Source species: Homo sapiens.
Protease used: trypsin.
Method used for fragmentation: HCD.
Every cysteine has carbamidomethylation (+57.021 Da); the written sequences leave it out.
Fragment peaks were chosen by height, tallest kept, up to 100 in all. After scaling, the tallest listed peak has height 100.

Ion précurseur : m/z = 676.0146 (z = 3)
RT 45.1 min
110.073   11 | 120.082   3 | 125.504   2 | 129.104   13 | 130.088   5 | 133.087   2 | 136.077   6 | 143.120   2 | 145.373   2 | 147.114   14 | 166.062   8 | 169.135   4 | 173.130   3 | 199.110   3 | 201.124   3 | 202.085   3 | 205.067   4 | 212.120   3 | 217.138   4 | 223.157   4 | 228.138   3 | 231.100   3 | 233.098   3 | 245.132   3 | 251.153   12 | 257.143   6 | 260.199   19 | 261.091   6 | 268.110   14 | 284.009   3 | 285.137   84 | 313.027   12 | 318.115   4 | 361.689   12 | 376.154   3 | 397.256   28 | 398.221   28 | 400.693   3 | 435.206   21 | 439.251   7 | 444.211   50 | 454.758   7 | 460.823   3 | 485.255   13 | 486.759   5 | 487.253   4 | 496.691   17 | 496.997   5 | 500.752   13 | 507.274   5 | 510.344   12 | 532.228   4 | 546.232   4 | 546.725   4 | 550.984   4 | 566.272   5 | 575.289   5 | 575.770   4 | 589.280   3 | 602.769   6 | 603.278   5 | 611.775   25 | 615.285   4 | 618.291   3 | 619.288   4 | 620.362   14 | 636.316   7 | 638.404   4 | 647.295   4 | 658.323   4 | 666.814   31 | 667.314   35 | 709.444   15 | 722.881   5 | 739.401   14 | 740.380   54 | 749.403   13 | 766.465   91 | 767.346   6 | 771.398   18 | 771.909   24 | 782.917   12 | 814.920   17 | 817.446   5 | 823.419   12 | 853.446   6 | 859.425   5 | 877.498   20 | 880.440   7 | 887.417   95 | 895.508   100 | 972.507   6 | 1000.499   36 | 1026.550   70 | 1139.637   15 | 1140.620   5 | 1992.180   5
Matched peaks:
mz,ion
147.114,y1
260.199,y2
397.256,y3
510.344,y4
638.404,y5
709.444,y6
766.465,y7
895.508,y8
1026.550,y9
1139.637,y10
722.881,y13 2+
771.398,y14 2+
814.920,y15 2+
285.137,b2
398.221,b3
485.255,b4
740.380,b7
887.417,b8
444.211,b8 2+
1000.499,b9
500.752,b9 2+
566.272,b10 2+
129.104,y1-H2O
130.088,y1-NH3
877.498,y8-H2O
439.251,y8-H2O 2+
739.401,y14-CH4SO 2+
782.917,y15-CH4SO 2+
361.689,b7-H2O 2+
823.419,b8-CH4SO
435.206,b8-H2O 2+
257.143,a2
859.425,a8
972.507,a9
173.130,internal IS-CO
199.110,internal PT
201.124,internal IS
205.067,internal GM(+15.99)
217.138,internal IM-CO
223.157,internal HI-CO
233.098,internal ME-CO
245.132,internal IM
251.153,internal HI
261.091,internal ME
318.115,internal MEG
647.295,internal PTGM(+15.99)IM
110.073,Imm-H
120.082,Imm-F
Best candidate: FHISPTGM(+15.99)IMEGAQLHIK
Assignment confidence: 99%
Modified residues: oxidation on M8 | Monoisotopic mass: 2025.0176 Da | Backbone bonds with an ion: 15 of 17 | Measured neutral mass: 2025.022 Da | Stretches of unproven order: F1-H2, T6-G7